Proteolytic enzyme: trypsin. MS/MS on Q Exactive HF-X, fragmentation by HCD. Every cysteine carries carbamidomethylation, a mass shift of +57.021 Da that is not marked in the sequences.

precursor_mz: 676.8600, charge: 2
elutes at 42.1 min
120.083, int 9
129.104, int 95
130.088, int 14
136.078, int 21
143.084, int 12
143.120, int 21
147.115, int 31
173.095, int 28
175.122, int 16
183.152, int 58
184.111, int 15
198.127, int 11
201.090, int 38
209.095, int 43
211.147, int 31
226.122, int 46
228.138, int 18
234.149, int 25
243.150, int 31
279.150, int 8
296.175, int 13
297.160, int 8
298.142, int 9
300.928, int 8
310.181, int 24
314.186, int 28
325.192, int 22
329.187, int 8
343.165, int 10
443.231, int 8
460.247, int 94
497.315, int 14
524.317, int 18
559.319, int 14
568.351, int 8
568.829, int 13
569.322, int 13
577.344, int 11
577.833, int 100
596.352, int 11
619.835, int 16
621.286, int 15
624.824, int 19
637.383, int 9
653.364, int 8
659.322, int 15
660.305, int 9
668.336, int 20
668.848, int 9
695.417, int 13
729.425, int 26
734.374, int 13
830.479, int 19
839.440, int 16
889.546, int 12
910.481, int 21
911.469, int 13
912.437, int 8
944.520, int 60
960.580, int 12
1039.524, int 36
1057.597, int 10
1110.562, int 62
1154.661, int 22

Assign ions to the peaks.
y1-H2O: 129.104
y1-NH3: 130.088
imm. Y: 136.078
y1: 147.115
b2-NH3: 226.122
b2: 243.150
b3-H2O: 296.175
b3-NH3: 297.160
y2: 310.181
b3: 314.186
int. KAE: 329.187
b4: 443.231
y4: 524.317
y10^2: 619.835
y5: 653.364
precursor-NH3^2: 668.336
y6: 839.440
y7: 910.481
b8-H2O: 912.437
y8: 1039.524
y9: 1110.562

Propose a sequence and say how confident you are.
1. NKAEAWETLYK | 90%

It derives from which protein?
Glycerophosphodiester phosphodiesterase (CNY62_12165, A0A1D2K7A2, Brochothrix thermosphacta), residues 187 to 197 (not unique: other genes encoding it, 1).

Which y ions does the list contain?
y1, y2, y4, y5, y6, y7, y8, y9 and y10.

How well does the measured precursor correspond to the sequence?
A theoretical m/z of 676.8459 puts the error at +20.9 ppm.